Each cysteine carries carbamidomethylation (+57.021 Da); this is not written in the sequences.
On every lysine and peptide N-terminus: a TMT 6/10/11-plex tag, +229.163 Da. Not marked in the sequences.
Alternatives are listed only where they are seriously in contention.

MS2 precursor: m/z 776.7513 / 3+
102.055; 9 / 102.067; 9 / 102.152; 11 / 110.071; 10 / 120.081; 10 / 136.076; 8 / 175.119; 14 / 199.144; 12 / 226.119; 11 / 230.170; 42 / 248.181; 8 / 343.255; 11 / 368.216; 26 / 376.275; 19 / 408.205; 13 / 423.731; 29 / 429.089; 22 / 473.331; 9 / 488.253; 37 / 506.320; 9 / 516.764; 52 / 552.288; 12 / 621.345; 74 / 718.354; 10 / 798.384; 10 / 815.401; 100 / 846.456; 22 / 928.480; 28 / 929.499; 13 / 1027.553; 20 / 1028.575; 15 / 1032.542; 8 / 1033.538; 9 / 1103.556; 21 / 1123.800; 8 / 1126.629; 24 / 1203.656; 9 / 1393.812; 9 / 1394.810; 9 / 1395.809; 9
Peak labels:
mz,ion
175.119,y1+
718.354,y6+
815.401,y7+
408.205,y7++
928.480,y8+
1027.553,y9+
1126.629,y10+
343.255,b1+
506.320,b2+
621.345,b3+
846.456,b5+
1103.556,b8+
798.384,y7-NH3+
199.144,internal-VV
226.119,internal-PQ
102.055,Imm-E
136.076,Imm-Y
230.170,tag ion
Call: IYDPQEGAVVVLPAESQQR (very high, 99%)
Modified residues: only the fixed ones; Explained intensity: 56%; Backbone bonds with an ion: 11 of 18; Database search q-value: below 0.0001

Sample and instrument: The sample analysed here came from Rattus norvegicus. Sample conditions: strain: INS-1E; material: cell lysate; medium: Krebs-Ringer bicarbonate HEPES buffer; multiplexed conditions: high glucose 16.7 mM and low glucose 2.5 mM at 5, 30 and 60 min. The protein sample was treated with trypsin for digestion. Acquisition instrument: LTQ Orbitrap Elite.